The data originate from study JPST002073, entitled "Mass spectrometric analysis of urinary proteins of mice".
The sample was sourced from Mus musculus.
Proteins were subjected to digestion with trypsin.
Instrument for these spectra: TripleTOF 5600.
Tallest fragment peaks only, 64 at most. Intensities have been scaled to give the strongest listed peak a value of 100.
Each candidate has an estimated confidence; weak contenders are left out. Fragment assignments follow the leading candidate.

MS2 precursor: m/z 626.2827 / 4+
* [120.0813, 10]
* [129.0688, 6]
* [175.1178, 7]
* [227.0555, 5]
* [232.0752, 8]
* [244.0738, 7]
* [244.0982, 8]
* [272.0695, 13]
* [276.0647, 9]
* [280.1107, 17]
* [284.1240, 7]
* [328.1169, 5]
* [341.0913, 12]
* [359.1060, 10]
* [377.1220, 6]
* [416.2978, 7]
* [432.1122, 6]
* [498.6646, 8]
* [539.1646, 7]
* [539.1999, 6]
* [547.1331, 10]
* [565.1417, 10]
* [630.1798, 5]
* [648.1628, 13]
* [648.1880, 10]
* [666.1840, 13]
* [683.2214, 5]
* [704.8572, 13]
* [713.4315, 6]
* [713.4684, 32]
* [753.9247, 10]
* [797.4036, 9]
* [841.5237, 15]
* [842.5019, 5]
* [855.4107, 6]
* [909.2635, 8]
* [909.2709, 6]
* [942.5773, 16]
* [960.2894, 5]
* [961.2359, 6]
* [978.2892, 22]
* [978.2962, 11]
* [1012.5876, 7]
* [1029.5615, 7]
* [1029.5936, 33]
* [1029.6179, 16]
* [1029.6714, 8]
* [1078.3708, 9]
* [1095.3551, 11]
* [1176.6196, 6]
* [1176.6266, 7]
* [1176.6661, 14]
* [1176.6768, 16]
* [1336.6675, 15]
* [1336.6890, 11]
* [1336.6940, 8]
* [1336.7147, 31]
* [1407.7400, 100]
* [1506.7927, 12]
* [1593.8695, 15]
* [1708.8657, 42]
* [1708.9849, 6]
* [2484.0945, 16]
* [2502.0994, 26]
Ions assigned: 120.0813 is imm(F); 175.1178 is y1; 232.0752 is int(AC[Carbamidomethyl]); 272.0695 is b2-H2O; 276.0647 is int(C[Carbamidomethyl]D); 416.2978 is y3; 547.1331 is b4-H2O; 565.1417 is b4; 648.1628 is b5-H2O; 666.1840 is b5; 713.4684 is y6; 841.5237 is y7; 909.2709 is b7; 942.5773 is y8; 978.2962 is b8-H2O; 1012.5876 is y9-NH3; 1029.5936 is y9; 1095.3551 is b9; 1176.6768 is y10; 1336.6940 is y11; 1407.7400 is y12; 1506.7927 is y13; 1593.8695 is y14; 1708.8657 is y15; 2502.0994 is precursor
Possible sequences:
1. EC[Carbamidomethyl]C[Carbamidomethyl]DTQDSVAC[Carbamidomethyl]FSTQSPLLKR (99%)
Modifications: carbamidomethylation on C2, carbamidomethylation on C3 and carbamidomethylation on C11; Formula: C101H164N30O38S3; Calculated monoisotopic mass: 2501.0985 Da; Precursor mass error: +1.3 ppm; Intensity explained: 55%; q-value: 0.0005; Source protein: Vitamin D-binding protein (Gc, P21614); Species: Mus musculus; Stretches of unproven order: E1-D4, S16-L18, L19-K20